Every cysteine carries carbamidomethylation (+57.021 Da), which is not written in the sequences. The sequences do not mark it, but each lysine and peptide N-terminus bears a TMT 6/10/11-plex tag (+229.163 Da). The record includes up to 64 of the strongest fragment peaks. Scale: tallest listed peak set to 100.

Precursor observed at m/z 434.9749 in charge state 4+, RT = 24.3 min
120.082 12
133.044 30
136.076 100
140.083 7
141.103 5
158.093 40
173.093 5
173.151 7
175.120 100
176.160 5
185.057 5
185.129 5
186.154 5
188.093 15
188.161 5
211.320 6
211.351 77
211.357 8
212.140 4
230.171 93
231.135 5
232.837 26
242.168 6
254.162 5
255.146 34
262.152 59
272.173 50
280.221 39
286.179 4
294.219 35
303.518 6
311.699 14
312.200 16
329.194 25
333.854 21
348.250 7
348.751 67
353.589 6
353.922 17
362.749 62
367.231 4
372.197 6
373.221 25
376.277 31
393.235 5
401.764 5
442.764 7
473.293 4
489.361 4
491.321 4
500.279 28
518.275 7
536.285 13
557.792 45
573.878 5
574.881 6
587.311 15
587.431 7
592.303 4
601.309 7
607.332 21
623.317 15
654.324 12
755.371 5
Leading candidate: KHCDDSYTPR, probability 99%
PTMs: only the fixed ones; Elemental formula: C68[13C]8H119N19[15N]2O23S; Bond coverage: 9 of 9; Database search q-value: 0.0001; Precursor neutral mass: 1735.870 Da
Peak assignments:
120.082 12 ?
133.044 30 imm C(cam)
136.076 100 imm Y
140.083 7 ?
141.103 5 ?
158.093 40 y1-NH3
173.093 5 ?
173.151 7 ?
175.120 100 y1
176.160 5 ?
185.057 5 ?
185.129 5 ?
186.154 5 ?
188.093 15 ?
188.161 5 ?
211.320 6 ?
211.351 77 ?
211.357 8 ?
212.140 4 ?
230.171 93 tag ion
231.135 5 ?
232.837 26 ?
242.168 6 b2 3+
254.162 5 y2-H2O
255.146 34 y2-NH3
262.152 59 ?
272.173 50 y2
280.221 39 ?
286.179 4 ?
294.219 35 b1 2+
303.518 6 ?
311.699 14 ?
312.200 16 ?
329.194 25 ?
333.854 21 b4 3+
348.250 7 ?
348.751 67 ?
353.589 6 ?
353.922 17 ?
362.749 62 b2 2+
367.231 4 ?
372.197 6 b5 3+
373.221 25 y3
376.277 31 ?
393.235 5 ?
401.764 5 ?
442.764 7 b3 2+
473.293 4 ?
489.361 4 ?
491.321 4 ?
500.279 28 b4 2+
518.275 7 y4-H2O
536.285 13 y4
557.792 45 b5 2+
573.878 5 ?
574.881 6 ?
587.311 15 ?
587.431 7 b1
592.303 4 b6-H2O 2+
601.309 7 b6 2+
607.332 21 ?
623.317 15 y5
654.324 12 ?
755.371 5 ?

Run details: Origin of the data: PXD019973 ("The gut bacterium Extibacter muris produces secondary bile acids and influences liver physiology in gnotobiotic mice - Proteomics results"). The analysed material came from Mus musculus. Conditions of this sample: material: liver. Cleavage enzyme: trypsin. The peptides were measured on Q Exactive HF.